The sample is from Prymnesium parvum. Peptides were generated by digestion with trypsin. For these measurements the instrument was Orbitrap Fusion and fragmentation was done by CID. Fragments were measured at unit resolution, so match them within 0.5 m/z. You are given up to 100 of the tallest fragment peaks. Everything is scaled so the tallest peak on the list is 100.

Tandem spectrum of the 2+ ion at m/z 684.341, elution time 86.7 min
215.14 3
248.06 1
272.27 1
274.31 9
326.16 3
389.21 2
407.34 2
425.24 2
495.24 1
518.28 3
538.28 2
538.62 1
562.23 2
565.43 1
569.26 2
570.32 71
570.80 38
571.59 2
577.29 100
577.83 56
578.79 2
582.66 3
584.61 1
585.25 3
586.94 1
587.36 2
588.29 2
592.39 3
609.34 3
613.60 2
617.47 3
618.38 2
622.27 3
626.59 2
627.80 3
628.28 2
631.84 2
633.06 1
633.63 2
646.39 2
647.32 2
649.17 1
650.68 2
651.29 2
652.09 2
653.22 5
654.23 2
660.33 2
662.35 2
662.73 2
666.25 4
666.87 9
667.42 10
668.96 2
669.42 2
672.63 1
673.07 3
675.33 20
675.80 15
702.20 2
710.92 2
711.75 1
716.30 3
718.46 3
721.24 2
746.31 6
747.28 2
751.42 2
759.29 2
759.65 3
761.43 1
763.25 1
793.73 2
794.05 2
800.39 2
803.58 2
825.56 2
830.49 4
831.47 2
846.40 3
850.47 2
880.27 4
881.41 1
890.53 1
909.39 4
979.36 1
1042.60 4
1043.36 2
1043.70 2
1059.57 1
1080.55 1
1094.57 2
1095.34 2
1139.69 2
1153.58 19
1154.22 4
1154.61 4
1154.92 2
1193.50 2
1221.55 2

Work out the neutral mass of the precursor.
Computed: 1366.667 Da. Method: (m/z − 1.00728) × 2.

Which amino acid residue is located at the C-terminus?
Arginine, symbol R.

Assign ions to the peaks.
274.31: y2 +VR
518.28: y4 +ED
617.47: y5 +V
746.31: y6 +E
909.39: y7 +Y
1153.58: y9 +PF
577.29: y9 2+
627.80: y10 2+ +T
215.14: b2 +LT
622.27: b5 +PFY
751.42: b6 +E
675.33: parent-H2O 2+
747.28: y6 isotope

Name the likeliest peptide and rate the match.
LTPFYEVEDVR (very high, 99%)

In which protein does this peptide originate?
Peptidase M20 dimerisation domain-containing protein (AB1Y20_004165, A0AB34J9Q2), residues 289 to 299.

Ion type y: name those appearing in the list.
y2, y4, y5, y6, y7, y9 and y10.

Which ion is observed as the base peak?
The signal at m/z 577.29 is annotated y9 2+: the last 9 residues (PFYEVEDVR), charge 2+.

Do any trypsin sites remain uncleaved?
No, none.